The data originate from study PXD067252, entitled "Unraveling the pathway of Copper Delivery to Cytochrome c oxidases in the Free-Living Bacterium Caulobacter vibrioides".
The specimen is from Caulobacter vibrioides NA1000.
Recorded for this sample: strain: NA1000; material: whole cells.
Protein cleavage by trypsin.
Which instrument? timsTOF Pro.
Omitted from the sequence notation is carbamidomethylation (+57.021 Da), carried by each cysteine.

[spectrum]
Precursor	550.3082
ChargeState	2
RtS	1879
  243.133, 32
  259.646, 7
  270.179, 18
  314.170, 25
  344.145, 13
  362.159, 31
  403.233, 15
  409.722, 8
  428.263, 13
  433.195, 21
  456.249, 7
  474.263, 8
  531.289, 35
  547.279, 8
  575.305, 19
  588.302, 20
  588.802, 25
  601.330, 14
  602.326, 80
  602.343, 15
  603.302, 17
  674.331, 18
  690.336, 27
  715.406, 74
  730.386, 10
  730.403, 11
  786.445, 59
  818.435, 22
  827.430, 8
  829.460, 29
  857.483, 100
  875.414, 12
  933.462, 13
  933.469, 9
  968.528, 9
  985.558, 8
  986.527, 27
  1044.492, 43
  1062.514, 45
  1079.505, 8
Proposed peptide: LEAALAQIDR, secure, 99%
Theoretical neutral mass: 1098.6033 Da
Matched intensity: 46%
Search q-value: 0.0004
Source protein: Protein RecA (recA, B8H3I7)
Protein positions: 21-30
Protein's organism: Caulobacter vibrioides
Measured neutral mass: 1098.602 Da
Peak assignments: y3+ +IDR 403.233; y4+ +Q 531.289; y5+ +A 602.326; y6+ +L 715.406; y7+ +A 786.445; y8+ +A 857.483; y9+ +E 986.527; b2+ +LE 243.133; b3+ +A 314.170